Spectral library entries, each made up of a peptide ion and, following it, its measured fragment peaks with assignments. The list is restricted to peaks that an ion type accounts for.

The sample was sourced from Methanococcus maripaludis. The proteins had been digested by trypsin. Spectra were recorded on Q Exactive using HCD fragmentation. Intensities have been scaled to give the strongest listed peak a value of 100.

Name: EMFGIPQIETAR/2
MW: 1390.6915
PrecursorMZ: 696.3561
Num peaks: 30
102.056 2 a1
120.081 17 immonium F
143.118 3 internal GI-CO
171.113 1 internal GI
175.119 5 y1
198.124 1 internal PQ-CO
205.098 4 internal FG
226.119 6 internal PQ
233.096 10 a2
243.080 2 b2-H2O
261.091 8 b2
279.117 1 internal MF
318.182 2 internal FGI
336.138 3 internal MFG
339.203 2 internal IPQ
347.204 3 y3
390.149 13 b3-H2O
399.212 2 y7-NH3 2+
407.725 10 y7 2+
408.161 1 b3
447.171 9 b4-H2O
465.181 5 b4
468.247 1 internal PQIE
589.332 5 y5
717.391 3 y6
797.418 3 y7-NH3
814.443 100 y7
927.527 3 y8
984.548 12 y9
1131.618 9 y10
Posterior probability: 99%

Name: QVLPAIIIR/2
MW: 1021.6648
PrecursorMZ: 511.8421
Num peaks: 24
72.082 11 immonium V
84.045 5 immonium Q-NH3
86.097 87 immonium L/I
101.072 6 a1
141.103 7 internal PA-CO
169.098 7 internal PA
175.120 16 y1
200.140 29 a2
210.124 26 b2-H2O
228.135 18 b2
282.182 8 internal LPA
288.204 5 y2
323.208 13 b3-H2O
341.219 5 b3
341.735 24 y6 2+
395.264 3 internal LPAI
398.278 3 y7 2+
401.288 5 y3
502.836 16 p-H2O 2+
514.373 10 y4
585.409 12 y5
665.437 3 y6-NH3
682.463 100 y6
795.547 33 y7
Posterior probability: 99%